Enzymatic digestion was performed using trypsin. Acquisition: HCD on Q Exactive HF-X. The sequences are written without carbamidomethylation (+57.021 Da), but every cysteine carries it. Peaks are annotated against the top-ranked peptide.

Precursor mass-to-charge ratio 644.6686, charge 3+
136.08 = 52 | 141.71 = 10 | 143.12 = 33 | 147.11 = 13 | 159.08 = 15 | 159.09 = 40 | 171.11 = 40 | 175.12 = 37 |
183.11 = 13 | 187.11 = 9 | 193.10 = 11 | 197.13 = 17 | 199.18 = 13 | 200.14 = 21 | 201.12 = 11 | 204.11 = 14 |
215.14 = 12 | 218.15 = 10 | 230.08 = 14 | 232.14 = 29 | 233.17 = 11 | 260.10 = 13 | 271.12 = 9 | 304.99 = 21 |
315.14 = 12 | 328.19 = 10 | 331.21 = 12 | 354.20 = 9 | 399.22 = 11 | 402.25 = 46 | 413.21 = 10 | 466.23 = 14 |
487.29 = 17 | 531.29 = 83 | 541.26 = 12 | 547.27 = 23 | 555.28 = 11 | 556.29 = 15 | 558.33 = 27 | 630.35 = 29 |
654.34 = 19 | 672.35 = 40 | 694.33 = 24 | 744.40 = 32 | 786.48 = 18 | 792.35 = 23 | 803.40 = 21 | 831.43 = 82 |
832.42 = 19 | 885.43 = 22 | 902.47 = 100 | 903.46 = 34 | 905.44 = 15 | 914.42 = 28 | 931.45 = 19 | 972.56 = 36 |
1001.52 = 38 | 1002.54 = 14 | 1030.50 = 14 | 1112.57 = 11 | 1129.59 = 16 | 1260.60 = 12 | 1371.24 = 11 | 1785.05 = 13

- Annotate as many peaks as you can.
  a2 (143.12), internal-AS (159.08), b2 (171.11), y1 (175.12), internal-TL-H2O (197.13), internal-TL (215.14), y2 (232.14), internal-MQ (260.10), y3 (331.21), internal-VEAV (399.22), y4 (402.25), y5 (531.29), b6-H2O (541.26), y11-H2O++ (556.29), y6 (630.35), b7-H2O (654.34), b7 (672.35), y7 (744.40), b8 (803.40), y8 (831.43), y9-NH3 (885.43), y9 (902.47), a9 (903.46), b9-NH3 (914.42), b9 (931.45), y10 (1001.52), y11-NH3 (1112.57), y11 (1129.59)

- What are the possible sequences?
  VAADTTLMQVASNVEAVGR
Posterior probability: 99%

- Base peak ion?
  The annotation at m/z 902.47 is y9, which stands for the last 9 residues (ASNVEAVGR), charge 1+.

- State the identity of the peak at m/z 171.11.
  The peak at m/z 171.11 is assigned to b2, which represents the first 2 residues (VA), charge 1+.